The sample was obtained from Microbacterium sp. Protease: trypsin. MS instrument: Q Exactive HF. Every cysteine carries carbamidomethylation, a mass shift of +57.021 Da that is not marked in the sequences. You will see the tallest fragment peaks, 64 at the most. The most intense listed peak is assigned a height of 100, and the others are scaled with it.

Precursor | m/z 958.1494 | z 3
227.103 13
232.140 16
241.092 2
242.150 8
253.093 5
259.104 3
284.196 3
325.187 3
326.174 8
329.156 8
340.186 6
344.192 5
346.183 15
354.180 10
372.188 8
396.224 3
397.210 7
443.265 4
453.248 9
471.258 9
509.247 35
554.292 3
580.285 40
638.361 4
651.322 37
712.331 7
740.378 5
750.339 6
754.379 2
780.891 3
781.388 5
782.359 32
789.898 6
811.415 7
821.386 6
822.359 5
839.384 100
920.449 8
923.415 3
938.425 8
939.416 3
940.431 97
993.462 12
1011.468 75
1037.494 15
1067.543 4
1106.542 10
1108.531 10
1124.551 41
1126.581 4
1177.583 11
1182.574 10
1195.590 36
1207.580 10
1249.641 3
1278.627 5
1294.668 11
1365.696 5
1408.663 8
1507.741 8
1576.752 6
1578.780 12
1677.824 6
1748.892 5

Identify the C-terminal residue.
Arginine, written R.

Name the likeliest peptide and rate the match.
GGGSLVTSVATHDPEVAVALATGMAAYNGR
Posterior probability: 0.99
Competing matches: none

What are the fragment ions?
839.384 y8; 940.431 y9; 1011.468 y10; 1124.551 y11; 580.285 y5; 651.322 y6; 1195.590 y12; 509.247 y4; 782.359 y7; 232.140 y2; 346.183 y3; 227.103 internal PE; 1578.780 b17; 993.462 y10-H2O; 1294.668 y13; 1177.583 y12-H2O; 1182.574 b13; 1106.542 y11-H2O; 354.180 b5-H2O; 453.248 b6-H2O; 471.258 b6; 1408.663 b15; 329.156 y3-NH3; 1507.741 b16; 242.150 internal AVA; 372.188 b5; 326.174 internal PEV; 397.210 internal PEVA; 789.898 b17++; 253.093 internal HD; 1748.892 b19; 344.192 a5; 1365.696 y14; 822.359 y8-NH3; 443.265 a6; 1067.543 b12; 259.104 b4; 554.292 b7-H2O; 284.196 internal VAL; 780.891 b17-H2O++; 754.379 b16++; 241.092 b4-H2O

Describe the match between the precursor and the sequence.
That is an error of +2.7 ppm, since the calculated m/z is 958.1468.

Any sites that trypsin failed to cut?
No missed sites.

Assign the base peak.
m/z 839.384: y8, the last 8 residues (GMAAYNGR), charge 1+.

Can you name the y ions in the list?
y2, y3, y4, y5, y6, y7, y8, y9, y10, y11, y12, y13 and y14.